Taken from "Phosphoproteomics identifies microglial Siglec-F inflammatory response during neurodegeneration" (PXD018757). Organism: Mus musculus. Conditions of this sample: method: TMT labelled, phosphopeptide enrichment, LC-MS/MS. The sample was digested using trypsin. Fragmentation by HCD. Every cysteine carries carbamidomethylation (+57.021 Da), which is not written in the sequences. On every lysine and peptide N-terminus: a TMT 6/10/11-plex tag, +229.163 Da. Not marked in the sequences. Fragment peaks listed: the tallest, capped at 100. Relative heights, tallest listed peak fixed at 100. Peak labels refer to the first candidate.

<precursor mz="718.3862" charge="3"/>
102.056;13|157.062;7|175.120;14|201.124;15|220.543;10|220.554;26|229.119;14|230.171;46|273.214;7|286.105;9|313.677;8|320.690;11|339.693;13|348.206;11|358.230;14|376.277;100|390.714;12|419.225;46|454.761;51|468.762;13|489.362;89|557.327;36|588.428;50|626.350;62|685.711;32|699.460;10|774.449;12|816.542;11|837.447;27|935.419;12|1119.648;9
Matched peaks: imm(E) = 102.056 | int EV-CO = 201.124 | int EV = 229.119 | whole tag = 230.171 | b(1) = 358.230 | y(1) = 376.277 | y(2) = 489.362 | b(3) = 557.327 | y(3) = 588.428 | b(4)-H3PO4 = 626.350 | y(4)-H2O = 699.460 | y(5) = 816.542 | b(7)-H3PO4 = 837.447 | b(7) = 935.419 | y(8) = 1119.648
Best candidate: QAQS(+79.97)PGGVSSEVEVLK, high
Precursor mass error: +8.6 ppm | Bond coverage: 8 of 15 | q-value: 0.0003 | From protein: Liprin-alpha-3 (Ppfia3, P60469) | Protein's organism: Mus musculus | Residues the ladder does not order: A2-Q3, S4-G7, S9-E11, V12-E13